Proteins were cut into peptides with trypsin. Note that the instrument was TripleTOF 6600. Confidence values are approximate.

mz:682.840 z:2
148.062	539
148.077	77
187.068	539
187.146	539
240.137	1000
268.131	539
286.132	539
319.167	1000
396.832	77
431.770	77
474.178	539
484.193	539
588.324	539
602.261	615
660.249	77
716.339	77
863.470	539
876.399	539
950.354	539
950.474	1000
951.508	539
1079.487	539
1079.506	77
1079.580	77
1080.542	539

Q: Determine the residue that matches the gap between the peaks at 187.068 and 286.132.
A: Measured gap 99.064 versus residue mass 99.068: a match to valine (V).

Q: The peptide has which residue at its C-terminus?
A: Residue: lysine (K).

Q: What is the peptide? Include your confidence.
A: EGVESFQGVLDGK [almost certain]

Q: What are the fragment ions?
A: b2 (187.07); b3-H2O (268.13); b3 (286.13); y3 (319.17); b5-H2O (484.19); y6 (588.32); y8 (863.47); y9 (950.47); y10 (1079.51)

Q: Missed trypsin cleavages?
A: None present.

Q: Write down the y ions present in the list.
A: y3, y6, y8, y9 and y10.

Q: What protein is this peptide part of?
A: ATP synthase subunit beta (QYE76_015654, A0AAD8X9D8), residues 513 to 525.